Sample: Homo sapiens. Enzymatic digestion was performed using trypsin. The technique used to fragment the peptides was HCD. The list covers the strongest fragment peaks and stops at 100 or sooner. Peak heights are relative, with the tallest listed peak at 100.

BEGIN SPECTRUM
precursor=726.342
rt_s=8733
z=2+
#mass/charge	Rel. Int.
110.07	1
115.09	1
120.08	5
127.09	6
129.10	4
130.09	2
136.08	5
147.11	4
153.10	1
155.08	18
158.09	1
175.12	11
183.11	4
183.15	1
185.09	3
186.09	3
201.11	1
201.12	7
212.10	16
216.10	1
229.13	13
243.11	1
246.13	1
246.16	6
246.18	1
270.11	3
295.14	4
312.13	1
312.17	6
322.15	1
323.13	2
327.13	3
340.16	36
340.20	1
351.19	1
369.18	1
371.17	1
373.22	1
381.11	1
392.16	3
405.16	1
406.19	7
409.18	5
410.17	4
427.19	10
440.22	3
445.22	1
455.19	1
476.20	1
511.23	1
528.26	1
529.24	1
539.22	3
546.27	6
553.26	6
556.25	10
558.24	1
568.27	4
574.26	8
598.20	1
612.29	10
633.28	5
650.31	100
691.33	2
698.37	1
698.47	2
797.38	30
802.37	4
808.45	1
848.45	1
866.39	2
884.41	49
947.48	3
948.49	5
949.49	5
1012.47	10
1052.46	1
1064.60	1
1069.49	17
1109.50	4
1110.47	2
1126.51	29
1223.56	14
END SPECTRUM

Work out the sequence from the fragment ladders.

With m/z 726.342 and charge 2+, the precursor has a neutral mass of 1450.669 Da.

Take water plus a proton (19.018) as the start and read the y series from the C-terminus:
y1 175.12: +156.10 = R
y2 246.16: +71.04 = A
y3 406.19: +160.03 = C(+57.02)
y4 553.26: +147.07 = F
y5 650.31: +97.05 = P
y6 797.38: +147.07 = F
y7 884.41: +87.03 = S
y8 1012.47: +128.06 = Q
y9 1069.49: +57.02 = G
y10 1126.51: +57.02 = G
y11 1223.56: +97.05 = P
Step from the final y ion to the whole peptide (MH+): 228.12 = perhaps D + L/I, or E + V (order unknown)

b ladder (N-terminus first), start = proton (1.007):
b ion 440.22: +439.21 = an open gap
b ion 568.27: +128.05 = Q
b ion 802.37: +234.10 = perhaps A + Y, or F + S, or H + P (order unknown)

Partial sequence: [228.12 Da]PGGQSFPFC(+57.02)AR.

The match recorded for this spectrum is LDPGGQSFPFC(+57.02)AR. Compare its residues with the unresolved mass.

LD accounts for the 228.12 gap (calc. 228.111).
The whole peptide comes to 1450.666 Da, against 1450.669 measured.

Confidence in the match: very strong, 99%
Fragment ions: 120.08 -> immonium F, 127.09 -> int PG-CO, 155.08 -> int PG, 158.09 -> y1-NH3, 175.12 -> y1, 186.09 -> int GQ, 201.12 -> a2, 212.10 -> int PGG, 216.10 -> int QS, 229.13 -> y2-NH3, 243.11 -> int GGQ, 246.16 -> y2, 270.11 -> int DPG, 327.13 -> int DPGG, 340.16 -> int PGGQ, 405.16 -> int PFC(+57.02), 406.19 -> y3, 427.19 -> int PGGQS, 440.22 -> b5, 476.20 -> int PFC(+57.02)A, 553.26 -> y4, 568.27 -> b6, 574.26 -> int PGGQSF, 612.29 -> y11++, 633.28 -> y5-NH3, 650.31 -> y5, 797.38 -> y6, 802.37 -> b8, 884.41 -> y7, 1012.47 -> y8, 1052.46 -> y9-NH3, 1069.49 -> y9, 1126.51 -> y10, 1223.56 -> y11